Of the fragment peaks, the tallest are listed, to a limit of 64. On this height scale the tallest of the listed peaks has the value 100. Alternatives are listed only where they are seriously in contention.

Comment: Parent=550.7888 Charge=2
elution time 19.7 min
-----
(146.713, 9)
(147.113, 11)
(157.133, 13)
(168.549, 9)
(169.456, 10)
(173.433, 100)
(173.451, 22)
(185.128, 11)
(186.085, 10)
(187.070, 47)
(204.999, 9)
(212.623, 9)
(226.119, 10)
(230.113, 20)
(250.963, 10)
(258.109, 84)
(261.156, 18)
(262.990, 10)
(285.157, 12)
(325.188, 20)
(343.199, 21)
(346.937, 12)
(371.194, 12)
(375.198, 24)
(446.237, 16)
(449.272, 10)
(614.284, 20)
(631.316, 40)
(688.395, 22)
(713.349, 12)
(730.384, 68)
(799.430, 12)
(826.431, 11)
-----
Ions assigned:
147.11: y1 +K
261.16: y2 +N
375.20: y3 +N
446.24: y4 +A
631.32: y6 +NA
730.38: y7 +V
187.07: b2 +AD
258.11: b3 +A
371.19: b4 +I
614.28: y6-NH3
713.35: y7-NH3
826.43: y8-NH3
230.11: a3
343.20: a4
157.13: int. AI-CO
185.13: int. AI
186.09: int. NA
285.16: int. VNA
Possible peptides:
1) ADAIVNAANNK (confident, 99%)
PTMs: none | Elemental formula: C45H77N15O17 | Mass error: +0.8 ppm | Matched intensity: 62% | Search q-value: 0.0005 | Organism: Clostridioides difficile | Observed mass: 1099.563 Da | Order not fixed by the main ion series: A1-D2, N6-A7

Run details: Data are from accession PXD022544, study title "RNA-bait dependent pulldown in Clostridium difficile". The sample originates from Clostridioides difficile 630. The sample: strain: 630; material: cell lysate; extract: RNA-bait pull-down eluate (streptavidin beads). enzyme=trypsin. MS instrument: Orbitrap Fusion | fragmentation: HCD.